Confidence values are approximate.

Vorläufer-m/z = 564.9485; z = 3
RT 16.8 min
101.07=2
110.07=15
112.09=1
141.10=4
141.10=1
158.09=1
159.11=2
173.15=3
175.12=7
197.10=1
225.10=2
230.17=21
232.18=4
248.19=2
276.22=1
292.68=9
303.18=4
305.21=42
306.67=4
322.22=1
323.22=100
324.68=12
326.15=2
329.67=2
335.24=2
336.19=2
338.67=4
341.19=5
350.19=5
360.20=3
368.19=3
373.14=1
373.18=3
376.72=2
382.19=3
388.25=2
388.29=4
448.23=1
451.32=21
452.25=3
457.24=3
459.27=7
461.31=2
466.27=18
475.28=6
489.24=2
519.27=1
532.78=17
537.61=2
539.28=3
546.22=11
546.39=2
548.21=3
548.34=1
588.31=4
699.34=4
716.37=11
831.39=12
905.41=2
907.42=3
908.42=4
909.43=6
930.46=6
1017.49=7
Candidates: {"[+304.2071]-M[+15.9949]SHSVDQEVGQR": "confident"}
Chemical formula: C62[13C]7H114N20[15N]2O25S | Theoretical neutral mass: 1691.8222 Da | Error: +0.9 ppm | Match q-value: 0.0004 | Precursor neutral mass: 1691.824 Da | Order taken from the database: none
Annotated peaks:
101.07	imm Q
110.07	imm H
112.09	imm R-17
158.09	y1-17
175.12	y1
303.18	y2
305.21	tag ion
329.67	b3-18(2+)
338.67	b3(2+)
360.20	y3
373.14	internal-DQE
373.18	b4-18(2+)
382.19	b4(2+)
452.25	b1
459.27	y4
475.28	b2-64
489.24	b6(2+)
539.28	b2
588.31	y5
699.34	y6-17
716.37	y6
831.39	y7
930.46	y8
1017.49	y9

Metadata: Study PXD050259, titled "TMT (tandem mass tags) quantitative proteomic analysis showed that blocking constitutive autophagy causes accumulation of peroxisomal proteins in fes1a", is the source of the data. Sample: Arabidopsis thaliana. Sample conditions: material: seedlings; medium: MS solid medium. The digestion used trypsin. Measured on Q Exactive HF (HCD).